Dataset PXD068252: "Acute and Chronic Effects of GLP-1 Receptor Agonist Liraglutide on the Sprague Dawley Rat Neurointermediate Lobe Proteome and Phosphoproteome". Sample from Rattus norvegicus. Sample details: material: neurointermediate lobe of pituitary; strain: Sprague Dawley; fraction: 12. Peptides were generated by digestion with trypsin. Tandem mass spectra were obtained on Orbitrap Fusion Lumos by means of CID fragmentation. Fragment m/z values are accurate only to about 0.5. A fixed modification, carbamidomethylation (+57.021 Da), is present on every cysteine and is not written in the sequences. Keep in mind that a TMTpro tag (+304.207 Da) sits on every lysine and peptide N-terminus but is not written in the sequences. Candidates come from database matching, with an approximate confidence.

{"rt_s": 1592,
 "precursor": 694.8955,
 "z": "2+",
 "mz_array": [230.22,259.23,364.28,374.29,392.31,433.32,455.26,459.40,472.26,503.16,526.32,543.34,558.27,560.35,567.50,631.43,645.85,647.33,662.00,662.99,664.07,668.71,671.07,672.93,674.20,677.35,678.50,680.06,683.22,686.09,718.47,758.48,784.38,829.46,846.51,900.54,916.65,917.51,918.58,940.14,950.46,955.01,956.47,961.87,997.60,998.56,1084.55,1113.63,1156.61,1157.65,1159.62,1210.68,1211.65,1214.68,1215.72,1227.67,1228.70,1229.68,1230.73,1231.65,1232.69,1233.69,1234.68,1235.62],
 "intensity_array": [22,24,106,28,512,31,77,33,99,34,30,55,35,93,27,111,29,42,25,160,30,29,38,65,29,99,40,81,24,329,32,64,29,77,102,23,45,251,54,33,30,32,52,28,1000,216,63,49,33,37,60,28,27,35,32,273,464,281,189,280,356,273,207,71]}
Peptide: SPAASQAPVTR
Probability correct: 99%
Alternatives: none in contention
Modified residues: only the fixed ones; Formula: C53[13C]7H102N16[15N]2O19; Theoretical neutral mass: 1387.7744 Da; Precursor mass error: +1.5 ppm; Matched intensity: 46%; Cleavages seen: 8 of 10; Protein match: 3',5'-cyclic-AMP phosphodiesterase 4B (Pde4b, P14646); Protein positions: 197-207; Order taken from the database: P2-A3, P8-V9
Ions assigned: y10 = 997.60 | b1 = 392.31 | precursor-H2O++ = 686.09 | b7 = 917.51 | y10 iso1 = 998.56 | b4 = 631.43 | a1 = 364.28 | b6 = 846.51 | y4 = 472.26 | b3 = 560.35 | y4-NH3 = 455.26 | y7 = 758.48 | y5 = 543.34 | b7 iso1 = 918.58 | b9 = 1113.63 | b10 = 1214.68 | b10 iso1 = 1215.72 | b5 = 718.47 | y5-NH3 = 526.32 | y2-NH3 = 259.23